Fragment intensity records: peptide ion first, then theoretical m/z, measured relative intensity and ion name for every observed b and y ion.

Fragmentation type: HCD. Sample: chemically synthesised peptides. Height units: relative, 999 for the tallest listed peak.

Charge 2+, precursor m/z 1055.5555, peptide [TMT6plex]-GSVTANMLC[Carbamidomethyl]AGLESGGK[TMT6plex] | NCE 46
287.1917:490 "b1"
374.2237:999 "b2"
376.2757:180 "y1"
433.2972:110 "y2"
473.2921:529 "b3"
490.3187:120 "y3"
574.3398:609 "b4"
577.3507:140 "y4"
645.3769:380 "b5"
706.3933:60 "y5"
759.4199:629 "b6"
876.4988:40 "y7"
890.4603:150 "b7"
1003.5444:50 "b8"

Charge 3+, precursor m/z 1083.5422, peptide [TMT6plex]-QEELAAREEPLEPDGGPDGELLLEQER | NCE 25
175.1190:30 "y1"
358.2288:20 "b1"
432.2201:30 "y3"
487.2714:20 "b2"
561.2627:20 "y4"
578.8116:20 "b8(2+)"
616.3140:30 "b3"
643.3329:150 "b9(2+)"
674.3468:10 "y5"
729.3980:20 "b4"
748.4013:30 "b11(2+)"
812.9226:440 "b12(2+)"
871.4723:10 "b6"
900.5149:20 "y7"
918.9625:999 "b14(2+)"
947.4732:20 "b15(2+)"
975.9839:30 "b16(2+)"
982.4840:30 "y18(2+)"
1029.5575:20 "y8"
1082.0238:539 "b18(2+)"
1086.5790:280 "y9"
1175.0558:60 "b20(2+)"
1231.5979:20 "b21(2+)"
1260.6143:20 "y23(2+)"
1285.6586:20 "b9"
1288.1399:40 "b22(2+)"
1317.1562:20 "y24(2+)"
1381.6776:30 "y25(2+)"
1412.7015:440 "y13"
1446.1989:30 "y26(2+)"
1495.7954:20 "b11"
1537.7538:50 "b26(2+)"
1624.7812:150 "y15"
1963.9607:30 "y18"

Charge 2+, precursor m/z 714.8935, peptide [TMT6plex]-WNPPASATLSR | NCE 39
175.1190:380 "y1"
262.1510:80 "y2"
375.2350:60 "y3"
401.7245:50 "y8(2+)"
416.2495:649 "b1"
450.2509:80 "y9(2+)"
476.2827:50 "y4"
530.2924:999 "b2"
547.3198:60 "y5"
627.3452:80 "b3"
634.3519:70 "y6"
705.3890:80 "y7"
724.3979:20 "b4"
795.4351:90 "b5"
802.4418:270 "y8"
882.4671:270 "b6"
899.4945:869 "y9"
953.5042:60 "b7"
1013.5374:370 "y10"
1054.5519:50 "b8"
1167.6360:20 "b9"
1254.6680:40 "b10"

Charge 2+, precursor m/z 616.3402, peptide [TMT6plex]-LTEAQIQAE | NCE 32
148.0604:110 "y1"
219.0975:90 "y2"
343.2543:30 "b1"
347.1561:10 "y3"
444.3019:20 "b2"
573.3445:210 "b3"
644.3817:270 "b4"
772.4402:999 "b5"
885.5243:290 "b6"
1013.5829:100 "b7"

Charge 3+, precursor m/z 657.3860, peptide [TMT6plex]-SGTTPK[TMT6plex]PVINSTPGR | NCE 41
175.1190:360 "y1"
232.1404:10 "y2"
317.2022:160 "b1"
329.1932:350 "y3"
374.2237:130 "b2"
430.2408:80 "y4"
470.7642:20 "y9(2+)"
475.2714:320 "b3"
515.8185:999 "b6(2+)"
517.2729:120 "y5"
564.3448:50 "b7(2+)"
576.3190:440 "b4"
613.8791:509 "b8(2+)"
631.3158:270 "y6"
649.3931:70 "y10(2+)"
670.4211:260 "b9(2+)"
697.9195:539 "y11(2+)"
727.4426:340 "b10(2+)"
744.3999:230 "y7"
748.4434:120 "y12(2+)"
770.9586:190 "b11(2+)"
798.9672:70 "y13(2+)"
821.4824:90 "b12(2+)"
827.4779:90 "y14(2+)"
843.4683:90 "y8"
898.5195:140 "b14(2+)"
940.5211:939 "y9"
1030.6298:30 "b6"
1297.7789:20 "y10"
1394.8317:120 "y11"

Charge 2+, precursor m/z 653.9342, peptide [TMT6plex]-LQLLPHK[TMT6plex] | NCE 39
343.2543:300 "b1"
376.2757:519 "y1"
471.3128:480 "b2"
513.3347:190 "y2"
584.3969:549 "b3"
610.3874:999 "y3"
697.4810:450 "b4"
723.4715:120 "y4"
836.5555:40 "y5"
931.5927:30 "b6"
964.6141:40 "y6"

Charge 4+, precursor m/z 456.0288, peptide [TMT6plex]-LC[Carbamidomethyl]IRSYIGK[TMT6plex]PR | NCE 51
175.1190:739 "y1"
272.1717:470 "y2"
343.2543:999 "b1"
343.7292:90 "y4(2+)"
386.7387:250 "b4(2+)"
400.2712:60 "y5(2+)"
430.2547:110 "b5(2+)"
503.2849:919 "b2"
511.7864:50 "b6(2+)"
525.3189:60 "y7(2+)"
596.8391:40 "b8(2+)"
616.3690:180 "b3"
686.4510:90 "y4"
799.5352:60 "y5"
859.5021:20 "b5"
1022.5654:40 "b6"
1049.6305:40 "y7"
1192.6710:50 "b8"

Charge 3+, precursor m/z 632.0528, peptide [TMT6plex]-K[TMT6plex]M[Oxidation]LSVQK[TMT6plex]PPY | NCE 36
279.1339:320 "y2"
294.2177:60 "b1(2+)"
367.7354:40 "b2(2+)"
376.1867:999 "y3"
424.2774:50 "b3(2+)"
467.7934:120 "b4(2+)"
517.3276:50 "b5(2+)"
581.3569:80 "b6(2+)"
733.4446:140 "y4"
734.4635:60 "b2"
759.9859:180 "b7(2+)"
861.5032:110 "y5"
934.5796:20 "b4"
960.5716:80 "y6"
1033.6479:20 "b5"
1047.6036:80 "y7"
1160.6876:30 "y8"
1161.7065:40 "b6"

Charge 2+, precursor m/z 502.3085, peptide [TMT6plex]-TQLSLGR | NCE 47
175.1190:929 "y1"
232.1404:180 "y2"
331.2179:430 "b1"
345.2245:130 "y3"
432.2565:190 "y4"
459.2765:999 "b2"
545.3406:130 "y5"
572.3605:430 "b3"
659.3926:370 "b4"
673.3992:80 "y6"
772.4766:30 "b5"

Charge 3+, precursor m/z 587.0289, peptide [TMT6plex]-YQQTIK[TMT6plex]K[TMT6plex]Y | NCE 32
182.0812:50 "y1"
393.2336:390 "b1"
448.8021:140 "y3(2+)"
505.3441:220 "y4(2+)"
521.2921:380 "b2"
539.3391:320 "y2"
555.8680:270 "y5(2+)"
610.8738:370 "b6(2+)"
619.8973:420 "y6(2+)"
649.3507:180 "b3"
683.9266:999 "y7(2+)"
750.3984:210 "b4"
863.4824:140 "b5"
896.5970:200 "y3"
1009.6810:80 "y4"
1110.7288:70 "y5"
1238.7872:70 "y6"

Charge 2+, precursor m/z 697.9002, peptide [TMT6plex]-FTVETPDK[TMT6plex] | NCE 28
376.2757:999 "y1"
377.2386:400 "b1"
478.2863:200 "b2"
577.3547:200 "b3"
588.3555:400 "y3"
689.4031:599 "y4"
706.3973:400 "b4"
807.4450:400 "b5"
818.4457:200 "y5"
1018.5618:200 "y7"
1019.5247:400 "b7"

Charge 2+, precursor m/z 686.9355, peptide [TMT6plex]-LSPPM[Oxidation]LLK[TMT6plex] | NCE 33
343.2543:629 "b1"
376.2757:420 "y1"
423.7697:50 "y5(2+)"
430.2863:999 "b2"
472.2960:609 "y6(2+)"
489.3598:130 "y2"
515.8121:60 "y7(2+)"
527.3391:20 "b3"
602.4438:70 "y3"
749.4792:20 "y4"
771.4272:30 "b5"
846.5320:90 "y5"
884.5113:40 "b6"
943.5848:370 "y6"
997.5953:70 "b7"
1030.6168:230 "y7"